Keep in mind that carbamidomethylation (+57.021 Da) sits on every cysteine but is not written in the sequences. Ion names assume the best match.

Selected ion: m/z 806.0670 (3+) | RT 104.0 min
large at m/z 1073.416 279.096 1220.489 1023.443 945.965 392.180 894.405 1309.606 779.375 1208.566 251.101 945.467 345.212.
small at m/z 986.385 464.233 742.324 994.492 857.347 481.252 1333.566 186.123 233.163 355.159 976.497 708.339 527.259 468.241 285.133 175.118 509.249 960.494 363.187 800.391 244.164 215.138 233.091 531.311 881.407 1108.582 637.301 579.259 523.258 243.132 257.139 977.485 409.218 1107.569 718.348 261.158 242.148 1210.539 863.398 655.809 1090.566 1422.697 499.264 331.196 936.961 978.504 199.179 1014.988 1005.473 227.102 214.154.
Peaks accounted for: 175.118 (y1 +R) | 409.218 (y3 +YA) | 523.258 (y4 +N) | 637.301 (y5 +N) | 708.339 (y6 +A) | 779.375 (y7 +A) | 894.405 (y8 +D) | 1023.443 (y9 +E) | 1208.566 (y11 +GK) | 1309.606 (y12 +T) | 1422.697 (y13 +I) | 945.467 (y17^2) | 243.132 (b2 +Q[Deamidated]L) | 527.259 (b4 +FH) | 881.407 (b7 +PEQ) | 994.492 (b8 +L) | 1107.569 (b9 +I) | 936.961 (y17-17^2) | 1005.473 (y18-17^2) | 509.249 (b4-18) | 863.398 (b7-18) | 215.138 (a2) | 499.264 (a4) | 800.391 (prec-17^3) | 355.159 (internal PEQ) | 468.241 (internal PEQL) | 945.965 (y17^2 M+1)
Peptide call: Q[Deamidated]LFHPEQLITGKEDAANNYAR 90%
Formula: C106H162N30O35
Theoretical neutral mass: 2415.1819 Da
Precursor mass error: -1.1 ppm
Share of listed intensity explained: 41%
Backbone bonds with an ion: 14 of 20
Order taken from the database: Q1-L2, F3-H4, P5-Q7, G11-K12, Y19-A20

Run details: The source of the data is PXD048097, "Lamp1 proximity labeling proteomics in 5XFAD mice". organism=Mus musculus. Experimental condition: treatment: proximity labeling with Lamp1 bait. Cleavage enzyme: trypsin. Fragmentation was carried out by HCD, with Q Exactive as the instrument.